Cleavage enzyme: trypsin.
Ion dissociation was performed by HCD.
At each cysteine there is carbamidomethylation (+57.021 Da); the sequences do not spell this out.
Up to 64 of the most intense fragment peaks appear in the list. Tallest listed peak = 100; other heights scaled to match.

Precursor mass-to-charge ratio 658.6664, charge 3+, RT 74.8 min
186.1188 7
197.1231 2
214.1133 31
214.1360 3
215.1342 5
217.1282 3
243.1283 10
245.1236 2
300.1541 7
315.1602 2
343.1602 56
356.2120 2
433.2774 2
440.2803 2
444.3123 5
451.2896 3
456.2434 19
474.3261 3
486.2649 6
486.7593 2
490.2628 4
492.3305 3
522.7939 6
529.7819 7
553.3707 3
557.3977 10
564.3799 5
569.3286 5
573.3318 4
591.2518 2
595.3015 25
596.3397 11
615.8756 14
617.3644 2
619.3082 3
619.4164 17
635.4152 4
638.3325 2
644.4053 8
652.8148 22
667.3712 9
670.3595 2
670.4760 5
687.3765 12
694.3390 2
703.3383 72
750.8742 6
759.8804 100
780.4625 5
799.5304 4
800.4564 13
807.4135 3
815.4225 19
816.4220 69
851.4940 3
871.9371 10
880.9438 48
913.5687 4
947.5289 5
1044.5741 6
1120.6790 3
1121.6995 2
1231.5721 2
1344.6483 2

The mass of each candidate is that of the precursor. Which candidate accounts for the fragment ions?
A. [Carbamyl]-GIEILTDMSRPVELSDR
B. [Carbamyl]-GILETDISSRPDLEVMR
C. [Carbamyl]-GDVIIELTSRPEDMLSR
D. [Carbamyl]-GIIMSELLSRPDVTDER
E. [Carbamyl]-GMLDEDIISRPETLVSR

Choice A ([Carbamyl]-GIEILTDMSRPVELSDR).

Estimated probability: 99%
Peak annotations: 759.88 -> y13 2+; 703.34 -> y12 2+; 816.42 -> y14 2+; 343.16 -> b3; 880.94 -> y15 2+; 595.30 -> y10 2+; 652.81 -> y11 2+; 456.24 -> b4; 815.42 -> y7; 871.94 -> y15-H2O 2+; 529.78 -> y9 2+; 750.87 -> y13-H2O 2+; 486.26 -> y8 2+; 569.33 -> b5; 490.26 -> y4; 807.41 -> y14-H2O 2+; 619.31 -> y5; 694.34 -> y12-H2O 2+